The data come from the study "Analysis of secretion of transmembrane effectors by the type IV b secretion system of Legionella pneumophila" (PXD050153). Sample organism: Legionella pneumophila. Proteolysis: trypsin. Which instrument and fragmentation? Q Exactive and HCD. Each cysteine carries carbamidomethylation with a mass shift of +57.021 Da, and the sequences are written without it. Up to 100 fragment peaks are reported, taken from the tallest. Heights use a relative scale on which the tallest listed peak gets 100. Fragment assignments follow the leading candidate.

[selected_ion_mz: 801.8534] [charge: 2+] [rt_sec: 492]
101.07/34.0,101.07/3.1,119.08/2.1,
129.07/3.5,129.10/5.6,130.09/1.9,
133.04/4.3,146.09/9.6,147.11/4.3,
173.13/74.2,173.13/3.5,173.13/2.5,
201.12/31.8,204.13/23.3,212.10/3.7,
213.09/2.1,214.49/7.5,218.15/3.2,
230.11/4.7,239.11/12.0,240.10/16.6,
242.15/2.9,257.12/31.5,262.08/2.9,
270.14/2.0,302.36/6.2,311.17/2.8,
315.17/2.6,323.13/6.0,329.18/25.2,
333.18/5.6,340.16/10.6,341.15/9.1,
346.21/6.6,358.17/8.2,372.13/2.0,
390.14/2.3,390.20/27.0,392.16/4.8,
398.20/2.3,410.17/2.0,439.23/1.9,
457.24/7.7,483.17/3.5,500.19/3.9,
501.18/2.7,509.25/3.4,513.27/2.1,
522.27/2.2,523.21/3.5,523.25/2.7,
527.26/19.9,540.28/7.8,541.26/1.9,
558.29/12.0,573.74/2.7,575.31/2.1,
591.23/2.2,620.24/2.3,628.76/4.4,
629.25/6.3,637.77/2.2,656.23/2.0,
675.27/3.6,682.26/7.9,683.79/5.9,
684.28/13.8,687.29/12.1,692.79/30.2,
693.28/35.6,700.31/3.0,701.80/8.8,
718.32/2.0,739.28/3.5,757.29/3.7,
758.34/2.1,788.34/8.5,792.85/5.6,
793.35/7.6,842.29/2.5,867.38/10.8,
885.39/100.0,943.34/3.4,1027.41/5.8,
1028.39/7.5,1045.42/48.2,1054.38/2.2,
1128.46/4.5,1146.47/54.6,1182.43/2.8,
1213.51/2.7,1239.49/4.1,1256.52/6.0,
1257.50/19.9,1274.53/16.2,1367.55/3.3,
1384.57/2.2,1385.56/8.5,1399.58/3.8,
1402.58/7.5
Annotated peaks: {"y1 +K": 147.11, "y2 +G": 204.13, "y3 +E": 333.18, "y4 +G": 390.20, "y5 +H": 527.26, "y6 +C": 687.29, "y7 +T": 788.34, "y8 +P": 885.39, "y9 +C": 1045.42, "y9++": 523.21, "y10 +T": 1146.47, "y10++": 573.74, "y11 +Q": 1274.53, "y11++": 637.77, "y12 +Q": 1402.58, "y12++": 701.80, "y13++ +I": 758.34, "b2 +SI": 201.12, "b3 +Q": 329.18, "b4 +Q": 457.24, "b5 +T": 558.29, "b6 +C": 718.32, "b10": 1213.51, "b12 +GE": 1399.58, "y1-H2O": 129.10, "y1-NH3": 130.09, "y3-H2O": 315.17, "y5-H2O": 509.25, "y8-H2O": 867.38, "y9-H2O": 1027.41, "y9-NH3": 1028.39, "y10-H2O": 1128.46, "y11-H2O": 1256.52, "y11-NH3": 1257.50, "y11-H2O++": 628.76, "y11-NH3++": 629.25, "y12-H2O": 1384.57, "y12-NH3": 1385.56, "y12-H2O++": 692.79, "y12-NH3++": 693.28, "b3-H2O": 311.17, "b4-H2O": 439.23, "b5-H2O": 540.28, "b5-NH3": 541.26, "b6-H2O": 700.31, "a2": 173.13, "precursor-H2O++": 792.85, "precursor-NH3++": 793.35, "internal-QT-H2O": 212.10, "internal-QT": 230.11, "internal-IQ": 242.15, "internal-QQ": 257.12, "internal-TC": 262.08, "internal-QQT-H2O": 340.16, "internal-QQT": 358.17, "internal-QTC-H2O": 372.13, "internal-QTC": 390.14, "internal-PTCHGE": 682.26, "Imm-Q": 101.07, "Imm-C(cam)": 133.04}
Peptide matches:
1) SIQQTCPTCHGEGK: almost certain, 99%
Mods: only the fixed ones
Precursor mass error: -0.2 ppm
Backbone bonds with an ion: 13 of 13
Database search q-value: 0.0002
Organism: Legionella pneumophila
Observed mass: 1601.692 Da